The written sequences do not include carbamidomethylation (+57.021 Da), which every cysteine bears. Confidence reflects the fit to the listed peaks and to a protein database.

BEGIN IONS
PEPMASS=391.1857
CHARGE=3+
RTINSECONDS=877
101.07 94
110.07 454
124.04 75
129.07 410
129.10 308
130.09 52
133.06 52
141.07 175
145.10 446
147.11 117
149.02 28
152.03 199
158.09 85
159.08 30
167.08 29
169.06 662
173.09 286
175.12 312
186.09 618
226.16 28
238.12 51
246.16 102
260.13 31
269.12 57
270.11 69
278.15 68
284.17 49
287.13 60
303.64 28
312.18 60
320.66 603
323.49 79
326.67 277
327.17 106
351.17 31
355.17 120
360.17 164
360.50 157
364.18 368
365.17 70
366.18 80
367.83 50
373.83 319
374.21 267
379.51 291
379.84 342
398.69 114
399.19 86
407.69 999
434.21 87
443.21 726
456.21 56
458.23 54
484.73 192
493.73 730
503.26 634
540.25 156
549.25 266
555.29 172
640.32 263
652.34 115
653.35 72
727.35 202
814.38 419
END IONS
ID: GQTASSHEQAR
Est. probability: 99%
PTMs: none; Chemical formula: C45H74N18O19; Theoretical neutral mass: 1170.5378 Da; Precursor error: -2.1 ppm; Backbone bonds with an ion: 9 of 10; Source protein: Filaggrin (FLG, P20930); Residues: 367-377; Protein's organism: Homo sapiens
Peaks accounted for: 101.07 immonium Q | 110.07 immonium H | 141.07 internal AS-18 | 145.10 internal TA-28 | 158.09 a2 | 159.08 internal AS | 169.06 b2-17 | 173.09 internal TA | 175.12 y1 | 186.09 b2 | 246.16 y2 | 260.13 internal TAS | 269.12 b3-18 | 270.11 b3-17 | 287.13 b3 | 320.66 y5(2+) | 355.17 y6-18(2+) | 364.18 y6(2+) | 374.21 y3 | 398.69 y7-18(2+) | 407.69 y7(2+) | 434.21 y8-18(2+) | 443.21 y8(2+) | 484.73 y9-18(2+) | 493.73 y9(2+) | 503.26 y4 | 549.25 y10-17(2+) | 640.32 y5 | 727.35 y6 | 814.38 y7

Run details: Derived from Homo sapiens. Experimental condition: material: primary fallopian tube epithelial cells. The protease used was trypsin. Fragmentation was carried out by HCD.